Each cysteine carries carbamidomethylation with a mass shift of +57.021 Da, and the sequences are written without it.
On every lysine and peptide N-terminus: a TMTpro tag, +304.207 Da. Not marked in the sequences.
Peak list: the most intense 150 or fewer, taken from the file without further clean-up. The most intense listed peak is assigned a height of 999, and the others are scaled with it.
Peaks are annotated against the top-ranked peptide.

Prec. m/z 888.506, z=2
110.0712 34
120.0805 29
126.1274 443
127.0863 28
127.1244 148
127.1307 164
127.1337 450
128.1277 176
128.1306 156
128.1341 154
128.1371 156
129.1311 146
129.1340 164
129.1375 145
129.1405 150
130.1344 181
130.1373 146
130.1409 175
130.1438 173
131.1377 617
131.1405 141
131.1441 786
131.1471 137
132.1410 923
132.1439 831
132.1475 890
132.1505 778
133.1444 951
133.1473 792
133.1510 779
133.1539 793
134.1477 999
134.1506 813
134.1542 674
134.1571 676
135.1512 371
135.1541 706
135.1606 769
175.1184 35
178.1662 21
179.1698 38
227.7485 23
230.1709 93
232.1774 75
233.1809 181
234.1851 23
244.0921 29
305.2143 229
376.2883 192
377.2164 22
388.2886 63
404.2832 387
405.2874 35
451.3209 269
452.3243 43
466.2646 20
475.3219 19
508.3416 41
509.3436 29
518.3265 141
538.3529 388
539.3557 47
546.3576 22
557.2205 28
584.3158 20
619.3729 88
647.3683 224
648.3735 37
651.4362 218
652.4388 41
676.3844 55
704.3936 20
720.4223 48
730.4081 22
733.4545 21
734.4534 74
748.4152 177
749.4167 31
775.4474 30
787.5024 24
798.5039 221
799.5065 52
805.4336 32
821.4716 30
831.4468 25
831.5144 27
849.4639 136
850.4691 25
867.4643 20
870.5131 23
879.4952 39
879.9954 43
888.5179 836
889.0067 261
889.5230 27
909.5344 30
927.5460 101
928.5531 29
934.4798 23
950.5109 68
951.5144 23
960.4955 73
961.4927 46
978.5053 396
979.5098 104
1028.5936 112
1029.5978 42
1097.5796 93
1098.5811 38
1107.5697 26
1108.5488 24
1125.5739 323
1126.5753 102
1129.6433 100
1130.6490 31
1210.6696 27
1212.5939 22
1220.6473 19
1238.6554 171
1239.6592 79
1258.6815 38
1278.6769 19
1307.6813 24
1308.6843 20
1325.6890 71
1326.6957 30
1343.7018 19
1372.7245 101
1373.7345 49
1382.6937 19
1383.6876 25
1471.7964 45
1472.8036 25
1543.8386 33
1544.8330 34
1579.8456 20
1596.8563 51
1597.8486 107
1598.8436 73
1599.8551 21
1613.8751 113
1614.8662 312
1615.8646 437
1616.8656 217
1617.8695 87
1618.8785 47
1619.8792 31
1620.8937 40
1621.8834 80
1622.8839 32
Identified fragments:
451.3209,y1
538.3529,y2
651.4362,y3
798.5039,y4
927.5460,y5
1028.5936,y6
1129.6433,y7
1258.6815,y8
1372.7245,y9
404.2832,b1
518.3265,b2
647.3683,b3
748.4152,b4
849.4639,b5
978.5053,b6
1125.5739,b7
1238.6554,b8
1325.6890,b9
909.5344,y5-H2O
730.4081,b4-H2O
831.4468,b5-H2O
960.4955,b6-H2O
1107.5697,b7-H2O
1108.5488,b7-NH3
1220.6473,b8-H2O
1307.6813,b9-H2O
376.2883,a1
619.3729,a3
720.4223,a4
821.4716,a5
950.5109,a6
1097.5796,a7
1210.6696,a8
879.4952,parent-H2O(2+)
244.0921,NE internal
120.0805,immonium F
305.2143,whole tag
126.1274,reporter
127.1244,reporter
127.1307,reporter
127.1337,reporter
128.1277,reporter
128.1306,reporter
128.1341,reporter
128.1371,reporter
129.1311,reporter
129.1340,reporter
129.1375,reporter
129.1405,reporter
130.1344,reporter
130.1373,reporter
130.1409,reporter
130.1438,reporter
131.1377,reporter
131.1405,reporter
131.1441,reporter
131.1471,reporter
132.1410,reporter
132.1439,reporter
132.1475,reporter
132.1505,reporter
133.1444,reporter
133.1473,reporter
133.1510,reporter
133.1539,reporter
134.1477,reporter
134.1506,reporter
134.1542,reporter
134.1571,reporter
135.1512,reporter
135.1541,reporter
135.1606,reporter
405.2874,b1+i
452.3243,y1+i
539.3557,y2+i
648.3735,b3+i
652.4388,y3+i
749.4167,b4+i
799.5065,y4+i
850.4691,b5+i
879.9954,parent-H2O(2+)+i
928.5531,y5+i
951.5144,a6+i
961.4927,b6-H2O+i
979.5098,b6+i
1029.5978,y6+i
1098.5811,a7+i
1126.5753,b7+i
1130.6490,y7+i
1239.6592,b8+i
1308.6843,b9-H2O+i
1326.6957,b9+i
1373.7345,y9+i
Peptide: VNETTEFLSK (prob. 99%)
PTMs: only the fixed ones | Share of listed intensity explained: 84% | Backbone bonds with an ion: 9 of 9 | Protein's organism: Homo sapiens

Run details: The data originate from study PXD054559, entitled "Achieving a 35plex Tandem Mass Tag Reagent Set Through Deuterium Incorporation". Species of origin: Homo sapiens. Digestion was done with trypsin. The spectra were recorded with HCD fragmentation.